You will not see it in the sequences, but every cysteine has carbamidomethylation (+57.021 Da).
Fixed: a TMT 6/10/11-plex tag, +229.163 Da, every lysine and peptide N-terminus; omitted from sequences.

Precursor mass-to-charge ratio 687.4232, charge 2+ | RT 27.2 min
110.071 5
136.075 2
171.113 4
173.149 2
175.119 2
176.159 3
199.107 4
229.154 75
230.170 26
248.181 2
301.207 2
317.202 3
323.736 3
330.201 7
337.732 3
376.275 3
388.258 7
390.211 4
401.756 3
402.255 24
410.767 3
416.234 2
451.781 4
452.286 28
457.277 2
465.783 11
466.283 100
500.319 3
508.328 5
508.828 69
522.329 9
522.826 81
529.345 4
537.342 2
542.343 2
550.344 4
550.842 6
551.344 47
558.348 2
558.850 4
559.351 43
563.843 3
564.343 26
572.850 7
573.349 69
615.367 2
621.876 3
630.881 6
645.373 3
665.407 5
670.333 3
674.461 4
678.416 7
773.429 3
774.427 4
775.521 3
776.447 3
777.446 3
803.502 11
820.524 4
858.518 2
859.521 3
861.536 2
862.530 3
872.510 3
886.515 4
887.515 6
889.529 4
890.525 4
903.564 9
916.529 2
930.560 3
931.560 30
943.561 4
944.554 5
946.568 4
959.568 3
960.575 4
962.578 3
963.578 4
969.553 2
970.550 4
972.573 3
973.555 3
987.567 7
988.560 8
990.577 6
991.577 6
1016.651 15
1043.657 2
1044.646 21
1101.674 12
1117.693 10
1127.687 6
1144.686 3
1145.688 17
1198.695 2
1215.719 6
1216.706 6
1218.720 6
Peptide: SKEQLTPL
Match confidence: 0.99
Formula: C56[13C]8H110N12[15N]2O18
Theoretical neutral mass: 1372.8332 Da
Precursor error: -1.0 ppm
Share of listed intensity explained: 52%
Bond coverage: 7 of 7
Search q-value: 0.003
Protein match: Apolipoprotein A-II (APOA2, P02652)
Taxon: Homo sapiens
Precursor neutral mass: 1372.832 Da
Termini: one end was not made by the enzyme
Order not fixed by the main ion series: none
Ions assigned:
171.113 → TP-CO internal
199.107 → TP internal
229.154 → y2+
230.170 → tag ion
317.202 → b1+
330.201 → y3+
457.277 → b4-H2O++
466.283 → b4++
522.826 → b5++
564.343 → b6-H2O++
573.349 → b6++
615.367 → KEQ internal
621.876 → b7++
674.461 → b2+
678.416 → parent-H2O++
803.502 → b3+
903.564 → a4+
931.560 → b4+
1016.651 → a5+
1044.646 → b5+
1117.693 → a6+
1127.687 → b6-H2O+
1145.688 → b6+

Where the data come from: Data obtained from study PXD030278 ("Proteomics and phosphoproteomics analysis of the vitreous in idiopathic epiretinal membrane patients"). The sample was taken from Homo sapiens. Sample details: material: vitreous humor. Protease: trypsin. Which instrument and fragmentation? Orbitrap Exploris 480 and HCD.